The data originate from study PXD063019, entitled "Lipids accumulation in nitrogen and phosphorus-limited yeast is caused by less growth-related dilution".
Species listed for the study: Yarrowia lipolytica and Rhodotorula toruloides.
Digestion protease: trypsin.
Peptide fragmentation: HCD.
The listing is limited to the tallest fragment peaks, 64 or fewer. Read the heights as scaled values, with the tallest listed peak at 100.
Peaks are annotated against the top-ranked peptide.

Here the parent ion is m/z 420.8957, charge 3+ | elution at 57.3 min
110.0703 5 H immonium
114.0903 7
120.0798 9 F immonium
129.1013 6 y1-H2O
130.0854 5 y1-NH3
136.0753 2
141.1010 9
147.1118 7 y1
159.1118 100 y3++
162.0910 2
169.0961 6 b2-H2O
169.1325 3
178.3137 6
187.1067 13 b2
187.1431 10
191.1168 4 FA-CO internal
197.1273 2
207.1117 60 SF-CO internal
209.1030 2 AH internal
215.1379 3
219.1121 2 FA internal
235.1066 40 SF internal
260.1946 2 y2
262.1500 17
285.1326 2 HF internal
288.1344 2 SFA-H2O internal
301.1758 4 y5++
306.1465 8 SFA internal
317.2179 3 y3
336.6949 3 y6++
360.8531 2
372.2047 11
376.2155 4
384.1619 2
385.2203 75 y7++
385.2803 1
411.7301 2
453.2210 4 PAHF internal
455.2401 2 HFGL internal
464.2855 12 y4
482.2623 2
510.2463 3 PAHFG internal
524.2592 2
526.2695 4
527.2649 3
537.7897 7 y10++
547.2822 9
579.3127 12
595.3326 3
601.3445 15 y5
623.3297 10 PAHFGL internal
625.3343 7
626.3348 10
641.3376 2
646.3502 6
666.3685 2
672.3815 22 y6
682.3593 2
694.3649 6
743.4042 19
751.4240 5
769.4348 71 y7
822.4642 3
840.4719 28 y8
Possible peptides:
  SVSFAPAHFGLK: 0.99
Molecular formula: C60H89N15O15; Monoisotopic mass: 1259.6663 Da; Error: -0.8 ppm; Measured neutral mass: 1259.665 Da; Order taken from the database: S1-V2, S3-F4